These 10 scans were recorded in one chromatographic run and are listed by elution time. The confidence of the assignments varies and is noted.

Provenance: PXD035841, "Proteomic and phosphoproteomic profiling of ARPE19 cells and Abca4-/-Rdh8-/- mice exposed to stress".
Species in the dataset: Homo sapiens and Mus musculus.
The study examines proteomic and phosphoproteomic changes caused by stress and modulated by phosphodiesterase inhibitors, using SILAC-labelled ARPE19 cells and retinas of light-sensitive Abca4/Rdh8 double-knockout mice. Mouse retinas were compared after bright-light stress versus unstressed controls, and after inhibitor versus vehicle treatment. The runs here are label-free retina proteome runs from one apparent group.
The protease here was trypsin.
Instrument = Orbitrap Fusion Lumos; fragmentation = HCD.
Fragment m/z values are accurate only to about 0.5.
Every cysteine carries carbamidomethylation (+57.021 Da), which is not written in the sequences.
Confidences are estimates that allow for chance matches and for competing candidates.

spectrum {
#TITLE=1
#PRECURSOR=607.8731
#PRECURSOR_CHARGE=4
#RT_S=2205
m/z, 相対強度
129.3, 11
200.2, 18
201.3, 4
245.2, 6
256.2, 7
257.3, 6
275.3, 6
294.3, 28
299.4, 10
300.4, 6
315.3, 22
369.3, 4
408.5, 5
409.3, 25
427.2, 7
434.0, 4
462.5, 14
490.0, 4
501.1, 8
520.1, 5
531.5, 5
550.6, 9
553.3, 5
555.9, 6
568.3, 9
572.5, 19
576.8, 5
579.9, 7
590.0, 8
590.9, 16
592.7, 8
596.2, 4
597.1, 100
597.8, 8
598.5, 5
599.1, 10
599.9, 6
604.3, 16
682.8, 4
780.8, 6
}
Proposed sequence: no confident match

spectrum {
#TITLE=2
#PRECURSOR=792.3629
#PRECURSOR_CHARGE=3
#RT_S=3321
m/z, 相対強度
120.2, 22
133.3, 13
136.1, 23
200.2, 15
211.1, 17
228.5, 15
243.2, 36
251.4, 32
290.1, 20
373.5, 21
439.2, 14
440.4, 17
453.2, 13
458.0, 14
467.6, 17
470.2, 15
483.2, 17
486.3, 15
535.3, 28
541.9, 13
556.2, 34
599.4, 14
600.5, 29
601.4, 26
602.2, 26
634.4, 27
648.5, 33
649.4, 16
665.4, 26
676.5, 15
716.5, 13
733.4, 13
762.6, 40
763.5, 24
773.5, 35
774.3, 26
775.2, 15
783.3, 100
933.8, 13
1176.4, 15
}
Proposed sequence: LHGLNINYNCEICGNYTYR at M+1 (leaning, 75%); else LHGLNIN(deam)YNCEICGNYTYR (doubtful, 5%); else none of these (doubtful, 20%)
Either deamidation, or the instrument picked a heavier isotope.
Matched peaks for the first candidate:
439.2 → y3 +TYR
773.5 → y6 +GNY
251.4 → b2 +LH
535.3 → b5 +GLN
648.5 → b6 +I
762.6 → b7 +N
600.5 → b10 2+ +YNC
716.5 → y5 or y11-H2O 2+
136.1 → Y immonium
649.4 → b6 iso1
763.5 → b7 iso1

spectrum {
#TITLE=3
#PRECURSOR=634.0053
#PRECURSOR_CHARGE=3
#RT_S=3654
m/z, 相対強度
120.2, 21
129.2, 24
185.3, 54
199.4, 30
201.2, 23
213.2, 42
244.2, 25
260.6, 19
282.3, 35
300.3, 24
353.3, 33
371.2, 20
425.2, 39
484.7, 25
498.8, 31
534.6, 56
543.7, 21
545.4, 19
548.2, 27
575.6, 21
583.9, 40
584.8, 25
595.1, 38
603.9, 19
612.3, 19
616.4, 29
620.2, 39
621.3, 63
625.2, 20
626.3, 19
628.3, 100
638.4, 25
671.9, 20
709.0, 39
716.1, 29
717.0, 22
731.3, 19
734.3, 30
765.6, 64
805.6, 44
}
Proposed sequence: DPSAVAK(carb)HFVALSTNTAK (fairly confident, 85%); else none of these (doubtful, 15%)
Error: +4.8 ppm
Intensity explained: 59%
Matched peaks:
621.3 → y6
805.6 → y8 +AL
595.1 → y11 2+ +HFV
716.1 → y13 2+ +AK(carb)
765.6 → y14 2+ +V
213.2 → b2 +DP
300.3 → b3 +S
371.2 → b4 +A
498.8 → b9 2+
548.2 → b10 2+ +V
583.9 → b11 2+ +A
129.2 → y1-H2O
201.2 → y2-NH3
353.3 → b4-H2O
185.3 → a2
534.6 → y5 or y15 3+
734.3 → y7 or b14 2+
628.3 → prec-H2O 3+
120.2 → F immonium

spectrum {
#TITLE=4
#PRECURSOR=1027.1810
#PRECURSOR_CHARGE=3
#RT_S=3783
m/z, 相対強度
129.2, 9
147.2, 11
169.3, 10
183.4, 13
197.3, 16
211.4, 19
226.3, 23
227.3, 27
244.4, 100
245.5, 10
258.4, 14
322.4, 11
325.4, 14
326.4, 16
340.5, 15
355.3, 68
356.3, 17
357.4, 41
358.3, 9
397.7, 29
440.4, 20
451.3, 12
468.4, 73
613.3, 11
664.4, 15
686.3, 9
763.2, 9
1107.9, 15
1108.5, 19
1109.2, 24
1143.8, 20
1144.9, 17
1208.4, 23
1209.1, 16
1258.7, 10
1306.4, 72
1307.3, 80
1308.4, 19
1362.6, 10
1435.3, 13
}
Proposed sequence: LPEQPVEAPSEIADSSMTRPQESLELPK at M+1 (doubtful, 20%); else LPEQPVEAPSEIADSSMTRPQ(deam)ESLELPK (doubtful, 15%); else none of these (leaning, 65%)
Matched peaks for the first candidate:
147.2 → y1 +K
244.4 → y2 +P
357.4 → y3 +L
1108.5 → y20 2+
1143.8 → y21 2+ +A
763.2 → y21 3+
1208.4 → y22 2+ +E
1306.4 → y24 2+ +PV
211.4 → b2 +LP
468.4 → b4 +EQ
664.4 → b6 +PV
397.7 → b7 2+ +E
129.2 → y1-H2O
226.3 → y2-H2O
227.3 → y2-NH3
322.4 → b3-H2O
451.3 → b4-NH3
183.4 → a2
440.4 → a4
340.5 → b3 or y3-NH3
358.3 → y3 iso1

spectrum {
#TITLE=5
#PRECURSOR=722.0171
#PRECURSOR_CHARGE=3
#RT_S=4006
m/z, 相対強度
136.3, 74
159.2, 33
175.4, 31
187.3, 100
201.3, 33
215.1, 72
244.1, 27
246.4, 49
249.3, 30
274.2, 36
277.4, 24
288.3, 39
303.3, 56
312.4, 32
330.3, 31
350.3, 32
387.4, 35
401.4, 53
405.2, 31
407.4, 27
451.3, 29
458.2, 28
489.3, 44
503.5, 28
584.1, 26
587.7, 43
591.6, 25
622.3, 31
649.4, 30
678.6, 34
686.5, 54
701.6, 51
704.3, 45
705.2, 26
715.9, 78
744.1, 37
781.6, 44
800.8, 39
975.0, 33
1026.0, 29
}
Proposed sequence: ITDAYLDQYLWYEADKR at M+1 (leaning, 80%); else ITDAYLDQ(deam)YLWYEADKR (doubtful, 5%)
Either deamidation, or the instrument picked a heavier isotope.
Matched peaks for the first candidate:
175.4 → y1 +R
303.3 → y2 +K
489.3 → y4 +AD
781.6 → y6 +YE
622.3 → y9 2+ +YLW
686.5 → y10 2+ +Q
458.2 → y10 3+
744.1 → y11 2+ +D
800.8 → y12 2+ +L
975.0 → y15 2+ +DAY
215.1 → b2 +IT
330.3 → b3 +D
401.4 → b4 +A
187.3 → a2
715.9 → prec-H2O 3+
136.3 → Y immonium
159.2 → W immonium

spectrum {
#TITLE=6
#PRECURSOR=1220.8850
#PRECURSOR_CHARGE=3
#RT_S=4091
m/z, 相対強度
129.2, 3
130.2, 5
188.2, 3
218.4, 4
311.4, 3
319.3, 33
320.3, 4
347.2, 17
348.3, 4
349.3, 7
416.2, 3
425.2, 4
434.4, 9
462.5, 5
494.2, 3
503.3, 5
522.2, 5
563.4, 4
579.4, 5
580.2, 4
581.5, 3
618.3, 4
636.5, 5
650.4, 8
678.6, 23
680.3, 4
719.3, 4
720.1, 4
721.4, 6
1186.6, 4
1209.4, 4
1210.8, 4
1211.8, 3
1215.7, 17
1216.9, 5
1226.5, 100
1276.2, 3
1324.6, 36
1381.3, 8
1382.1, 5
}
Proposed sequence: CWSSDTYNPVPGVMHGVPSSN(deam)NYQGGFGTTLMAK (doubtful, 35%); else CWSSDTYNPVPGVMHGVPSSNN(deam)YQGGFGTTLMAK (doubtful, 30%); else CWSSDTYNPVPGVMHGVPSSNNYQ(deam)GGFGTTLMAK (doubtful, 10%); else none of these (doubtful, 25%)
Positional isomers that this scan does not fully resolve.
Matched peaks for the first candidate:
218.4 → y2 +AK
349.3 → y3 +M
462.5 → y4 +L
563.4 → y5 +T
721.4 → y7 +GT
1226.5 → y24 2+
1324.6 → y26 2+ +PV
1381.3 → y27 2+ +N
347.2 → b2 +CW
434.4 → b3 +S
636.5 → b5 +SD
1210.8 → b10
129.2 → y1-H2O
130.2 → y1-NH3
416.2 → b3-H2O
503.3 → b4-H2O
618.3 → b5-H2O
719.3 → b6-H2O
319.3 → a2
1211.8 → b10 iso1

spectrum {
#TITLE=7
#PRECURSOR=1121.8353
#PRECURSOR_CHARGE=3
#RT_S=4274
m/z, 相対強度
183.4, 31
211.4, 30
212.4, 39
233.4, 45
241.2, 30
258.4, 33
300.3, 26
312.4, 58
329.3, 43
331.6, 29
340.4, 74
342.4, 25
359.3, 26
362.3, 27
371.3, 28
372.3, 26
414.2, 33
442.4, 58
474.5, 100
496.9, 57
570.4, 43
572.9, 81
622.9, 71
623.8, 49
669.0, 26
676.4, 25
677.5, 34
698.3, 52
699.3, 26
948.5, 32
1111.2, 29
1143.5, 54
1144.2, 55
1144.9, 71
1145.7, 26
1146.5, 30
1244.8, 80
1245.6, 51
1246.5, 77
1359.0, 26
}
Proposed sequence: AAADLMTYCDAHACEDPLITPVPTSEN(deam)PFR (tentative, 40%); else none of these (tentative, 60%)
Matched peaks:
948.5 → y8
572.9 → y10 2+ +PV
1359.0 → y12 +IT
329.3 → b4
442.4 → b5 +L

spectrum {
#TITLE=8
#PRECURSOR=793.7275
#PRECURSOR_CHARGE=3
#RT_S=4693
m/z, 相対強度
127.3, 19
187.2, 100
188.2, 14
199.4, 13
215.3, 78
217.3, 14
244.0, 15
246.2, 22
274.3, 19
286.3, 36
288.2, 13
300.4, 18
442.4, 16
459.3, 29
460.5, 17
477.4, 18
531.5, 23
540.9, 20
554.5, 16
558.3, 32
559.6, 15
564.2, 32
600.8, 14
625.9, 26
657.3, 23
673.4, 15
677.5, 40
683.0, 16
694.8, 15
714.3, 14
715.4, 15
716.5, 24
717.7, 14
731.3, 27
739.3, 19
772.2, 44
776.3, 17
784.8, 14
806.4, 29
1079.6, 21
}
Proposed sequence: DVAGDASESALLK(carb)CIELSSGSVK (leaning, 75%); else none of these (doubtful, 25%)
Matched peaks:
246.2 → y2 +VK
477.4 → y5 +SGS
564.2 → y6 +S
677.5 → y7 +L
806.4 → y8 +E
1079.6 → y10 +CI
625.9 → y11 2+ +K(carb)
739.3 → y13 2+ +LL
215.3 → b2 +DV
286.3 → b3 +A
731.3 → b14 2+
459.3 → y5-H2O
187.2 → a2

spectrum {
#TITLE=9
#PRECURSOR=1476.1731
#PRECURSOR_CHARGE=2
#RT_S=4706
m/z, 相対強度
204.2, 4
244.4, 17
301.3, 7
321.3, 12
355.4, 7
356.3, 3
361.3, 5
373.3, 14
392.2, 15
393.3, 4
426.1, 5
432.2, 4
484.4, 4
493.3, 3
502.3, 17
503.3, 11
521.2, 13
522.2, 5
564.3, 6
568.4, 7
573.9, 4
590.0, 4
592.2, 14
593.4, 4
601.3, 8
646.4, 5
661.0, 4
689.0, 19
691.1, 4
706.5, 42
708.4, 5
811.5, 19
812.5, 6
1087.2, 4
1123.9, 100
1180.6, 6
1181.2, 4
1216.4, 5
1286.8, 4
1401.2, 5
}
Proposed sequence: CCAEANPPACYGTVLAEFQ(deam)PLVEEPK (fairly confident, 85%); else CCAEANPPACYGTVLAEFQPLVEEPK at M+1 (doubtful, 5%)
Either deamidation, or the instrument picked a heavier isotope.
Error: +4.4 ppm
Intensity explained: 72%
Matched peaks for the first candidate:
244.4 → y2 +PK
373.3 → y3 +E
502.3 → y4 +E
601.3 → y5 +V
811.5 → y7 +PL
1123.9 → y20 2+
321.3 → b2 +CC
392.2 → b3 +A
521.2 → b4 +E
592.2 → b5 +A
706.5 → b6 +N
355.4 → y3-H2O
484.4 → y4-H2O
493.3 → a4
564.3 → a5
393.3 → b3 iso1
522.2 → b4 iso1
593.4 → b5 iso1
812.5 → y7 iso1

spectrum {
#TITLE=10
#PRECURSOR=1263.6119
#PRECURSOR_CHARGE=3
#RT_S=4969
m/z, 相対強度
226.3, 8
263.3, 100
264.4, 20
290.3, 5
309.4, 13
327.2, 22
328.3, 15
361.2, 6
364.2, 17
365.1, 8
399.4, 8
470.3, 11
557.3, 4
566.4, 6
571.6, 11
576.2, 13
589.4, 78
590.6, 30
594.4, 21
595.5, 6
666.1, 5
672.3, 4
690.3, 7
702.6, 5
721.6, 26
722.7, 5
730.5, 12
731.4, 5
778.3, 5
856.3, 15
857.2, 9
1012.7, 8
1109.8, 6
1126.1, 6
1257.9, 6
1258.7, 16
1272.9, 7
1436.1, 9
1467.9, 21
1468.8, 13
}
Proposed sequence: AM(ox)AALTDHPYASLTLPDDAASDCLFLRPGLPGATPF (fairly confident, 90%)
Error: -2.3 ppm
Intensity explained: 51%
Specificity: one end was not made by the enzyme
Matched peaks:
263.3 → y2 +PF
364.2 → y3 +T
589.4 → y6 +PGA
702.6 → y7 +L
856.3 → y9 +PG
1012.7 → y10 +R
290.3 → b3 +AM(ox)A
361.2 → b4 +A
690.3 → b7 +LTD
730.5 → b14 2+
557.3 → b6-H2O
672.3 → b7-H2O
721.6 → b14-H2O 2+
1257.9 → prec-H2O 3+
857.2 → y9 iso1